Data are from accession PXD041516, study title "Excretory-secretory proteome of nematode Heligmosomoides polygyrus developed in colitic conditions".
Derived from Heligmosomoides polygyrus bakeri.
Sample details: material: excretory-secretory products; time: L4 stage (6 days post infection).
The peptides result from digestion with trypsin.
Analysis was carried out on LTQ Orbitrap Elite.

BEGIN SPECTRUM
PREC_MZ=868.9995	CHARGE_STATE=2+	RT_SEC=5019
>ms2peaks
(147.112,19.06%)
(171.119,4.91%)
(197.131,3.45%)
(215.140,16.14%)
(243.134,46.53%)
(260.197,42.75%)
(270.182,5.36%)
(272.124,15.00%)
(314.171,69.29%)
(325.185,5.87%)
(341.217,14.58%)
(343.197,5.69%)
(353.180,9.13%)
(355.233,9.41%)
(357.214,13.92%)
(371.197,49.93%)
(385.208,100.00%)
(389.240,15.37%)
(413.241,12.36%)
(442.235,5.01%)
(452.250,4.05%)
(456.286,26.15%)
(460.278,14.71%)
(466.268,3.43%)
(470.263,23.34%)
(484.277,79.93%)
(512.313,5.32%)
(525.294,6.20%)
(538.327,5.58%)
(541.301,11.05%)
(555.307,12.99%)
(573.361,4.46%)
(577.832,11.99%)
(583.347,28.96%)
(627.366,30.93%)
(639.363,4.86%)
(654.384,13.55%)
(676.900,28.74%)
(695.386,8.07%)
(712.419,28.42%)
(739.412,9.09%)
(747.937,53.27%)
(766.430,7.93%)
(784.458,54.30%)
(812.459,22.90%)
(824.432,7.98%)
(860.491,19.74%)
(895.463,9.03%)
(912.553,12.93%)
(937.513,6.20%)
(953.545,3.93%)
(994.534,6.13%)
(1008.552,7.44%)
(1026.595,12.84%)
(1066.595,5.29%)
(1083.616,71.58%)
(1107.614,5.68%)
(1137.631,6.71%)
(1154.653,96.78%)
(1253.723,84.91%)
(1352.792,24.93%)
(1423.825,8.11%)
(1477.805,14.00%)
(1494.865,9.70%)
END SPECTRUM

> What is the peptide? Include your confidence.
IQ(deam)AAVVAGNKPNLAELK - near certain

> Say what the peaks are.
147.112,y1
215.140,a2
243.134,b2
260.197,y2
270.182,internal AVV
272.124,internal Q(deam)AA
314.171,b3
325.185,internal PNL
341.217,internal AAVV
357.214,a4
385.208,b4
389.240,y3
456.286,a5
460.278,y4
466.268,b5-H2O
484.277,b5
573.361,y5
577.832,y11 2+
583.347,b6
627.366,y12 2+
639.363,b13 2+
654.384,b7
676.900,y13 2+
712.419,y14 2+
739.412,b15 2+
747.937,y15 2+
784.458,y7
812.459,y16 2+
860.491,precursor-NH3 2+
912.553,y8
953.545,b10
1026.595,y9
1066.595,y10-NH3
1083.616,y10
1137.631,y11-NH3
1154.653,y11
1253.723,y12
1352.792,y13
1423.825,y14
1477.805,b15
1494.865,y15

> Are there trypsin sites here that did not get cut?
No, none.